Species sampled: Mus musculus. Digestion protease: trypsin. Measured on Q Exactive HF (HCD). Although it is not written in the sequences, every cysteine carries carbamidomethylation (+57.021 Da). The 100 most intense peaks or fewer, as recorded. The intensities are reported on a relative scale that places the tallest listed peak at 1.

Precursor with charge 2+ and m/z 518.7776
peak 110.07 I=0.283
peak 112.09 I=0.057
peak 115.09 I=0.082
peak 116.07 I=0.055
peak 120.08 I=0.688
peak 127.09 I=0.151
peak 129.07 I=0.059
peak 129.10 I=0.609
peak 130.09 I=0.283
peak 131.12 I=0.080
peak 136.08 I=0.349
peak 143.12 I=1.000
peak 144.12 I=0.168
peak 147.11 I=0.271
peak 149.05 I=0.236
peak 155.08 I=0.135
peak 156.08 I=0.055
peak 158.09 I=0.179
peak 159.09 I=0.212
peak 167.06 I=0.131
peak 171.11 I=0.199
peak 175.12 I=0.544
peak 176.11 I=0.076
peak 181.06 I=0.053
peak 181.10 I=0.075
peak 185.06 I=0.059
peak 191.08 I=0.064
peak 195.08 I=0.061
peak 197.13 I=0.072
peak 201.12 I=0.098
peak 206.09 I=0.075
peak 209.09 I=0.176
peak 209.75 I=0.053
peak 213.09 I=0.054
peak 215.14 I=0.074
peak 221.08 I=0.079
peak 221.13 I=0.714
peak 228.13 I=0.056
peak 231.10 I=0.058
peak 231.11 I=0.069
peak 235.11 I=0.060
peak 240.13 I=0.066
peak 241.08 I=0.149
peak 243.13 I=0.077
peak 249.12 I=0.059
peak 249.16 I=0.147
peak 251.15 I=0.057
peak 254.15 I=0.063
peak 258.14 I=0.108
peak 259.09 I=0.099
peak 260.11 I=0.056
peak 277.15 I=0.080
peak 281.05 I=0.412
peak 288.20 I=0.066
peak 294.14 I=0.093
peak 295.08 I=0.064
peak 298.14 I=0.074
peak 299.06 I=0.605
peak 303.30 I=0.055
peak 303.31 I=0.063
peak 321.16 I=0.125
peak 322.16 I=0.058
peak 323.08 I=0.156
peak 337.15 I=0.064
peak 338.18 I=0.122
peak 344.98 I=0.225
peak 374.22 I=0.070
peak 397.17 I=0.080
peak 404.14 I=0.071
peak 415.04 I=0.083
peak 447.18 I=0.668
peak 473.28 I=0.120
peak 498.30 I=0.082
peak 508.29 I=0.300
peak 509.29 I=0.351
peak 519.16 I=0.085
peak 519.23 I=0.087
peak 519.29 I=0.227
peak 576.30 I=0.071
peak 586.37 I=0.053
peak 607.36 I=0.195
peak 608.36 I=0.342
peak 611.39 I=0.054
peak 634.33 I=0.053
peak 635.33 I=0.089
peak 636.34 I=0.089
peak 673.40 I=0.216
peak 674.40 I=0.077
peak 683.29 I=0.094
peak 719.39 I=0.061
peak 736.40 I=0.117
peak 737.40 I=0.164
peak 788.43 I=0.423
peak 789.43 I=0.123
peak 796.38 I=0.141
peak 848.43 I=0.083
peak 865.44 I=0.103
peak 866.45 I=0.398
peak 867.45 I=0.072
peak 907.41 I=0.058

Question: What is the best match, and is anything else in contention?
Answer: {"TFDSLVQAR": 0.99}

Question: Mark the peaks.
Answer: a2 221.13, imm. F 120.08, y1 175.12, y7 788.43, y6 673.40, y1-NH3 158.09, y7 isotope 789.43, y4 473.28, y6 isotope 674.40, y3 374.22, b2-H2O 231.11, b2 249.12, imm. R-NH3 112.09, y5 586.37

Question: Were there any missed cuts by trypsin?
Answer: None.